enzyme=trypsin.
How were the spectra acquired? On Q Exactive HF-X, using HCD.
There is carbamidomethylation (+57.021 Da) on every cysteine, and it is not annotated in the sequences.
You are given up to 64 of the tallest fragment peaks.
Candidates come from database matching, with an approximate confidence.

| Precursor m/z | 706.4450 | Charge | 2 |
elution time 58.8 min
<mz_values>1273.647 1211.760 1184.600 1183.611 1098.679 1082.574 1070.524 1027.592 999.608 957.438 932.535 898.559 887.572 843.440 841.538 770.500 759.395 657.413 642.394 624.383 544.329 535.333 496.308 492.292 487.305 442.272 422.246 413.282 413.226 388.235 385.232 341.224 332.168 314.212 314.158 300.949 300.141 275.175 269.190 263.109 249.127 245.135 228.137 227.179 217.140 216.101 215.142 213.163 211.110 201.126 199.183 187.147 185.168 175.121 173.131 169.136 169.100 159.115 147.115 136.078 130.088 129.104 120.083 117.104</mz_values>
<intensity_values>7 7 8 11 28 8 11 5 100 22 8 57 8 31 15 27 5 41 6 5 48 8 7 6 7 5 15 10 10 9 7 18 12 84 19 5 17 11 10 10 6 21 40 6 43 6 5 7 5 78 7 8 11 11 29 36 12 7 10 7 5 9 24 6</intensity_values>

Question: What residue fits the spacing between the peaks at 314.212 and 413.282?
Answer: Taking the difference yields 99.070, in agreement with valine (V), residue mass 99.068.

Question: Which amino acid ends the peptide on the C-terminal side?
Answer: That is arginine (R).

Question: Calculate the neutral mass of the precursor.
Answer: Result 1410.875 Da; calc: (m/z − 1.00728) × 2.

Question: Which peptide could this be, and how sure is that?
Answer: SLLVTGAILGVNVR
Posterior probability: 0.99
Could also be: none in contention

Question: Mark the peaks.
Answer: y1 at 175.121; y3 at 388.235; y4 at 487.305; y5 at 544.329; y6 at 657.413; y7 at 770.500; y8 at 841.538; y9 at 898.559; y10 at 999.608; y11 at 1098.679; y12 at 1211.760; b2 at 201.126; b3 at 314.212; b4 at 413.282; b7 at 642.394; b7-H2O at 624.383; a2 at 173.131; internal LV-CO at 185.168; internal LL-CO at 199.183; internal LV at 213.163; internal LL at 227.179

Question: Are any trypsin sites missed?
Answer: No site was missed.

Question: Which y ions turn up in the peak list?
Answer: y1, y3, y4, y5, y6, y7, y8, y9, y10, y11 and y12.